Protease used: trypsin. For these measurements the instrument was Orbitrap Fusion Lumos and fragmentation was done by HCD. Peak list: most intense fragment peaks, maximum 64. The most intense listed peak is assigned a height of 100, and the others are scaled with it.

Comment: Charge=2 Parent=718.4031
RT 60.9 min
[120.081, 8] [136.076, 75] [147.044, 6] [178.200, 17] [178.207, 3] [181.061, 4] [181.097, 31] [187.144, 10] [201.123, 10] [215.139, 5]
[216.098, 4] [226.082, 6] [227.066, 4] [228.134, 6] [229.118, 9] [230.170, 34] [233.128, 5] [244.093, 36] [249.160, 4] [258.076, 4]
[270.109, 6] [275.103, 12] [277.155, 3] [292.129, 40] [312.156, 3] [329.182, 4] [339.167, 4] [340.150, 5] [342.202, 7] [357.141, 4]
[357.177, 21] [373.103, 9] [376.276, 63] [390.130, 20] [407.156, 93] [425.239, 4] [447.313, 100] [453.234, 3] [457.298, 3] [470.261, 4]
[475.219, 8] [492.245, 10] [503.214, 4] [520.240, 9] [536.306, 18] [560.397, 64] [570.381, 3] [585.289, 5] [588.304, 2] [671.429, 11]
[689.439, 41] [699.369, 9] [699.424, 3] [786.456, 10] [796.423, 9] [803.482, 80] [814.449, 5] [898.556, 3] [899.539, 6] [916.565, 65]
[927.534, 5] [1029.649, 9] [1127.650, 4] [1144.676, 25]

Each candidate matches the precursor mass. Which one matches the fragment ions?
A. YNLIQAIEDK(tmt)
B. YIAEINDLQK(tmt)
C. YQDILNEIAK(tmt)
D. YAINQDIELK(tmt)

Option C.

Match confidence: near certain, 99%
Fragment ions: 376.276 (y1), 447.313 (y2), 560.397 (y3), 689.439 (y4), 803.482 (y5), 916.565 (y6), 1029.649 (y7), 1144.676 (y8), 292.129 (b2), 407.156 (b3), 520.240 (b4), 671.429 (y4-H2O), 786.456 (y5-NH3), 898.556 (y6-H2O), 899.539 (y6-NH3), 1127.650 (y8-NH3), 275.103 (b2-NH3), 390.130 (b3-NH3), 503.214 (b4-NH3), 492.245 (a4), 201.123 (internal-DI-CO), 216.098 (internal-QD-CO), 228.134 (internal-LN), 229.118 (internal-DI), 244.093 (internal-QD), 342.202 (internal-DIL), 357.177 (internal-QDI), 470.261 (internal-QDIL), 136.076 (Y immonium), 230.170 (cleaved tag)